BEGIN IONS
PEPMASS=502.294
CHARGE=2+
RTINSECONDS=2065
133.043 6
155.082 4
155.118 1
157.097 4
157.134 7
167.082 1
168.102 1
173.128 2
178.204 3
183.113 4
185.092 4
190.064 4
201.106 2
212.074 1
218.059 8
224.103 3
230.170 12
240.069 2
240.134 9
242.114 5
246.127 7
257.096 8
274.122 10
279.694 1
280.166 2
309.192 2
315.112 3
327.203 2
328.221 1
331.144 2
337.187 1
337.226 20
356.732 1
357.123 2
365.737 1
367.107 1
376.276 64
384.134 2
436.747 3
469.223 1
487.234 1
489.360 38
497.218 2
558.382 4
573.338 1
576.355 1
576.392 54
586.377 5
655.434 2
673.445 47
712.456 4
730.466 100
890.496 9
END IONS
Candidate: IC[Carbamidomethyl]GPSLK[TMT6plex]
Match probability: 99%
PTMs: carbamidomethylation on C2 and a TMT 6/10/11-plex tag on K7 | Chemical formula: C41[13C]4H79N10[15N]O12S | Theoretical neutral mass: 1002.5735 Da | Backbone bonds with an ion: 6 of 6 | Species: Mus musculus
Peak assignments: C(cam) immonium at 133.04, int GP at 155.08, int PS-CO at 157.10, int PS-H2O at 167.08, int PS at 185.09, int C[Carbamidomethyl]G-CO at 190.06, int C[Carbamidomethyl]G at 218.06, int GPS-H2O at 224.10, intact tag at 230.17, int GPS at 242.11, a2 at 246.13, b2 at 274.12, int C[Carbamidomethyl]GP at 315.11, y4-H2O(2+) at 328.22, b3 at 331.14, y4(2+) at 337.23, y5-H2O(2+) at 356.73, y5(2+) at 365.74, y1 at 376.28, y6-H2O(2+) at 436.75, y2 at 489.36, b5-H2O at 497.22, y3-H2O at 558.38, y3 at 576.39, y4-H2O at 655.43, y4 at 673.45, y5-H2O at 712.46, y5 at 730.47, y6 at 890.50

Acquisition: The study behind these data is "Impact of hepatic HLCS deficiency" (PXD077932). This sample is of Mus musculus origin. Sample conditions: run type: fraction series; material: liver; genotype: Hlcs floxed; time: 24 h fasted; tmt mix: eGFP-injected control and iCre-injected Hlcs liver knockout; fraction: 13. The digestion used trypsin. These are HCD spectra acquired on Orbitrap Fusion Lumos.